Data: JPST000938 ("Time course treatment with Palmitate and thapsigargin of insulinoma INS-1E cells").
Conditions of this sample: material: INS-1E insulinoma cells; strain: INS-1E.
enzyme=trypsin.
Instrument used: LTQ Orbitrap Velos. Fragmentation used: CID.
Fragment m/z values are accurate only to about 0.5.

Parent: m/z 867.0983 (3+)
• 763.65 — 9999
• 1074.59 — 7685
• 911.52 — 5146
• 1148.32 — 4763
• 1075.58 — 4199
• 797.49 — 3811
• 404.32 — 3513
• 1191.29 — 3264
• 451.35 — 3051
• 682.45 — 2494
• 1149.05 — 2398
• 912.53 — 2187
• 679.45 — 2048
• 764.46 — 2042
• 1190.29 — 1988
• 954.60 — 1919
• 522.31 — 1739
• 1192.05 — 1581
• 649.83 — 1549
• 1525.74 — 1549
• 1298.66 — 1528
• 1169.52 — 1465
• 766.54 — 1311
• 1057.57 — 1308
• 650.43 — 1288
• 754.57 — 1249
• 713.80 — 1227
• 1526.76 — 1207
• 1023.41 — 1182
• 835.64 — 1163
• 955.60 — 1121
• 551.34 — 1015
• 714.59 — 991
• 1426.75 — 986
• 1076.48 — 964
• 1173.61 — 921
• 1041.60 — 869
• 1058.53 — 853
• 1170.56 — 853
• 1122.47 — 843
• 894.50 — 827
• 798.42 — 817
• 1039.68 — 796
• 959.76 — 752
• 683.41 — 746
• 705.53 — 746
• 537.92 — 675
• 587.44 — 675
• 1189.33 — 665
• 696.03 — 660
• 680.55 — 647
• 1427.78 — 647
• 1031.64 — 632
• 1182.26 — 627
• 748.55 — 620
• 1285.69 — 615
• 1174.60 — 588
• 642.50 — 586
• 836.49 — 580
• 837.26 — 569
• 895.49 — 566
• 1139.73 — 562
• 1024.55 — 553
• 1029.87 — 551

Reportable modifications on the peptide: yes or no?
Yes, this peptide has an iTRAQ 8-plex tag on the N-terminus, carbamidomethylation on C15 and an iTRAQ 8-plex tag on K17.

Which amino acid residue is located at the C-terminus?
Lysine, symbol K.

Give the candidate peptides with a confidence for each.
(+304.21)-VFQSSTSQEQVYNDC(+57.02)AK(+304.21)
Reliability: high, 99%

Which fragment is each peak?
451.35 = y1; 522.31 = y2; 682.45 = y3; 797.49 = y4; 911.52 = y5; 1074.59 = y6; 537.92 = y6^2; 1173.61 = y7; 587.44 = y7^2; 404.32 = b1; 551.34 = b2; 679.45 = b3; 766.54 = b4; 954.60 = b6; 1041.60 = b7; 1169.52 = b8; 1298.66 = b9; 649.83 = b9^2; 1426.75 = b10; 713.80 = b10^2; 1525.74 = b11; 763.65 = b11^2; 959.76 = b14^2; 1039.68 = b15^2; 894.50 = y5-NH3; 1057.57 = y6-NH3; 642.50 = y8-H2O^2; 748.55 = b4-H2O; 754.57 = b11-H2O^2; 680.55 = b3 isotope; 683.41 = y3 isotope; 798.42 = y4 isotope; 895.49 = y5-NH3 isotope; 912.53 = y5 isotope; 955.60 = b6 isotope; 1058.53 = y6-NH3 isotope; 1075.58 = y6 isotope; 1170.56 = b8 isotope; 1174.60 = y7 isotope; 1427.78 = b10 isotope; 1526.76 = b11 isotope